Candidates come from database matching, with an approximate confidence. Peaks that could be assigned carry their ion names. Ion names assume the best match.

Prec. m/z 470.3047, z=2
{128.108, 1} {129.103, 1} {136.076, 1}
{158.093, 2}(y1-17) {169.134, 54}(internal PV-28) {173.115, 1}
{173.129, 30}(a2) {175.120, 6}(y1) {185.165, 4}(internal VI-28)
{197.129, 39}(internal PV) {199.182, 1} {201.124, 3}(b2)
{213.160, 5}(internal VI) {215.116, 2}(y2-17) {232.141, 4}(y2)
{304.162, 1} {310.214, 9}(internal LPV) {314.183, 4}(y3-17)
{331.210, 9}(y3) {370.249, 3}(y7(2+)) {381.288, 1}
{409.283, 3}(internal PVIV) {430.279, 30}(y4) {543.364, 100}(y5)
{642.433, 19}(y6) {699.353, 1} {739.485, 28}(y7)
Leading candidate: SLPVIVVGR
ID confidence: firm, 99%
Other contenders: -
Mods: none
Theoretical neutral mass: 938.5913 Da
Cleavages seen: 7 of 8

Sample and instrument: The origin of the sample is Homo sapiens. Tandem mass spectra were obtained by HCD.